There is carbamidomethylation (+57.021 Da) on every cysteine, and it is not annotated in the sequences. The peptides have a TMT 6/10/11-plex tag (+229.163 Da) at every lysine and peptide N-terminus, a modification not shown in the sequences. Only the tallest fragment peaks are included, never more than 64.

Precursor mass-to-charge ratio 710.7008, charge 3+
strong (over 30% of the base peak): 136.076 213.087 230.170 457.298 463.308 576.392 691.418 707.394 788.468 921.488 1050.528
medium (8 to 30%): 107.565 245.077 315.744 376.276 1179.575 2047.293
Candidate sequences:
1. LNYSVDEEYPDLSK: near certain
Elemental formula: C90[13C]8H150N18[15N]2O32; Mass error: -6.0 ppm; Backbone bonds with an ion: 10 of 13; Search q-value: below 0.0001; Source protein: creatine kinase (ckma, A2BHA3); Taxon: Danio rerio; Precursor neutral mass: 2129.081 Da
Peak assignments:
mz,ion
136.076,imm Y
788.468,y5
230.170,whole tag
921.488,b6
463.308,y2
691.418,y4
576.392,y3
213.087,PD internal
707.394,b4
457.298,b2
1050.528,b7
1179.575,b8
376.276,y1
245.077,DE internal

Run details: The biological source of the sample is Danio rerio. Conditions of this sample: material: testis; time: 21 days exposure. The peptides result from digestion with trypsin. The instrument used was Q Exactive.